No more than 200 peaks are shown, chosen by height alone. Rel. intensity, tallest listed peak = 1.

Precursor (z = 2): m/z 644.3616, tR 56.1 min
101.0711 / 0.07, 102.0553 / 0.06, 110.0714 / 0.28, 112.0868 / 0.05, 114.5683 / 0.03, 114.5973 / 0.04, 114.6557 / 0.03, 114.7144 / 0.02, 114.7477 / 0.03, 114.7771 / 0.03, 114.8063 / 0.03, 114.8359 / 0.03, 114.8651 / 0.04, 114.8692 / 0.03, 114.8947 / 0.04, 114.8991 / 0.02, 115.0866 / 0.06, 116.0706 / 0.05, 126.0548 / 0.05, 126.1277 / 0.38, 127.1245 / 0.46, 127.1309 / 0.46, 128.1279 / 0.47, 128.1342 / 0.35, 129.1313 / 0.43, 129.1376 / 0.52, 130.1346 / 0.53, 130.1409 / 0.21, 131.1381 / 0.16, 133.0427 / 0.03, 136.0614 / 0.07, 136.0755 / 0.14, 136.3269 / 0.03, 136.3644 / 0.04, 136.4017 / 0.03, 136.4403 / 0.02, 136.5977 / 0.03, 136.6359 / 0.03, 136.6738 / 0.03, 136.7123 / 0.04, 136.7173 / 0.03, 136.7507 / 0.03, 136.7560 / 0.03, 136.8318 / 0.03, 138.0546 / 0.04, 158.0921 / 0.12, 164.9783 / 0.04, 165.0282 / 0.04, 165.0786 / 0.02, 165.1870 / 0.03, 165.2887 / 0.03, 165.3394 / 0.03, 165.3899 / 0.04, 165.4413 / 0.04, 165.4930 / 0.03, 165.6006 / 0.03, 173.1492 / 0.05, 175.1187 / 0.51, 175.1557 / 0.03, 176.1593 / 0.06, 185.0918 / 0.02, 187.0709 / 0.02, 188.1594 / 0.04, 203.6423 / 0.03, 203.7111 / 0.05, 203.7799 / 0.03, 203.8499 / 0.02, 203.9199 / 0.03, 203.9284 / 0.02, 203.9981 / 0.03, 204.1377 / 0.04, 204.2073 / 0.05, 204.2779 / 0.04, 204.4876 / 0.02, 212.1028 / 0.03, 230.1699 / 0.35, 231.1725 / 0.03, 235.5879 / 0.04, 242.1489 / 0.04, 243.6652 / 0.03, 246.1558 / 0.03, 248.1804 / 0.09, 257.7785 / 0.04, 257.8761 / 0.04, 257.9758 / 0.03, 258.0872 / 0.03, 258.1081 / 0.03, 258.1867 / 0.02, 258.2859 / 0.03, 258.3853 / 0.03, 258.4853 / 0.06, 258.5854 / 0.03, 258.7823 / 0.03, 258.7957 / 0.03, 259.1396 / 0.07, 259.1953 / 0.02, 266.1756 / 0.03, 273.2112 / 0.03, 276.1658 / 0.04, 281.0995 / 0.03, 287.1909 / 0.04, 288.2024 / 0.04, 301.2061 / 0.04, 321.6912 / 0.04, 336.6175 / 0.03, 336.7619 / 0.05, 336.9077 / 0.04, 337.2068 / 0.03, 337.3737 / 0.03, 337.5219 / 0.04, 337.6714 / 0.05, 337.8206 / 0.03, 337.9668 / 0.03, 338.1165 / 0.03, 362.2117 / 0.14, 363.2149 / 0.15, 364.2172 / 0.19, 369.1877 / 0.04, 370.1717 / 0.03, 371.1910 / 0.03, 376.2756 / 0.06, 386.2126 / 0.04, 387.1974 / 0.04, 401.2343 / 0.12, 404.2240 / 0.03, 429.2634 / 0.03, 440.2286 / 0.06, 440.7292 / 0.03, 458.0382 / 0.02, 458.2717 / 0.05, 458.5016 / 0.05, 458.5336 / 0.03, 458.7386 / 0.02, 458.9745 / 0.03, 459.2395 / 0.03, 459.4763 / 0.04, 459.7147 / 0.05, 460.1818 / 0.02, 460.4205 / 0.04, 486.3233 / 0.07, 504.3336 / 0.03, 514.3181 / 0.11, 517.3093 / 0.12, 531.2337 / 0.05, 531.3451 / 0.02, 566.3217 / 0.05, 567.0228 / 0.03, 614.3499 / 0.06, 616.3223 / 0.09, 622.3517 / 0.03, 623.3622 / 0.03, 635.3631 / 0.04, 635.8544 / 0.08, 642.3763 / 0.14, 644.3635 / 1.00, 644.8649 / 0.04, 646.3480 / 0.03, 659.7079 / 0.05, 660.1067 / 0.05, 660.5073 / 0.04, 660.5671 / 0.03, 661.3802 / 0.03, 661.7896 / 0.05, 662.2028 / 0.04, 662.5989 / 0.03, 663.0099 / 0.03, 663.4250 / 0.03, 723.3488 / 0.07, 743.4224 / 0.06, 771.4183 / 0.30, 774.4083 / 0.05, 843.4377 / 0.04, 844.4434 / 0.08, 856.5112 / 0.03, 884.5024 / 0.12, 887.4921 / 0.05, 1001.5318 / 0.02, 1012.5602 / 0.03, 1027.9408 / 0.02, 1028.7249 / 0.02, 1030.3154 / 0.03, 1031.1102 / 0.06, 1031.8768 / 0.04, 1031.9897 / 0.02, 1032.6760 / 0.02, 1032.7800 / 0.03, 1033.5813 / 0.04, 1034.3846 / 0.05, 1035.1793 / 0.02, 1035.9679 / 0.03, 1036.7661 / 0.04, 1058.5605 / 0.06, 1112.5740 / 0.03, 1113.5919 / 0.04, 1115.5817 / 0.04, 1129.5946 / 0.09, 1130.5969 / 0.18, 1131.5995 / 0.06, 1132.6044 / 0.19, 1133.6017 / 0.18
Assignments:
  175.1187 y1 +R
  276.1658 y2 +T
  404.2240 y3 +Q
  517.3093 y4 +I
  646.3480 y5 +E
  774.4083 y6 +Q
  887.4921 y7 +I
  1001.5318 y8 +N
  287.1909 b1 +[TMT6plex]-G
  401.2343 b2 +N
  514.3181 b3 +I
  642.3763 b4 +Q
  771.4183 b5 +E
  884.5024 b6 +I
  1012.5602 b7 +Q
  158.0921 y1-NH3
  259.1396 y2-NH3
  386.2126 y3-H2O
  387.1974 y3-NH3
  259.1953 a1
  486.3233 a3
  743.4224 a5
  856.5112 a6
  635.3631 precursor-H2O 2+
  635.8544 precursor-NH3 2+
  644.3635 precursor 2+
  371.1910 int IQE
  101.0711 imm Q
  102.0553 imm E
  112.0868 imm R-NH3
  230.1699 cleaved tag
  126.1277 tag reporter
  127.1245 tag reporter
  127.1309 tag reporter
  128.1279 tag reporter
  128.1342 tag reporter
  129.1313 tag reporter
  129.1376 tag reporter
  130.1346 tag reporter
  130.1409 tag reporter
  131.1381 tag reporter
  231.1725 cleaved tag iso1
  644.8649 precursor 2+ iso1
Putative peptide: [TMT6plex]-GNIQEIQTR, secure, 99%
Chemical formula: C51[13C]4H95N16[15N]O18 | Precursor error: -4.6 ppm | Bonds covered: 8 of 8 | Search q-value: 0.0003 | From protein: Ribosome-releasing factor 2, mitochondrial (Gfm2, Q8R2Q4)

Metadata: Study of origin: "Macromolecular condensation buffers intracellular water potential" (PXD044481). The origin of the sample is Mus musculus. Primary mouse lung fibroblasts were adapted for two weeks to different temperatures and medium osmolarities to study proteome and phosphoproteome adaptation to changes in water potential. Ten samples (five conditions in duplicate) were TMT-labelled, pooled and fractionated. The sample: material: primary lung fibroblasts; tmt channels: control, hypoosmotic, hyperosmotic, low temperature, high temperature (duplicates) mixed in one run. The protease here was trypsin. Setup: Q Exactive, HCD.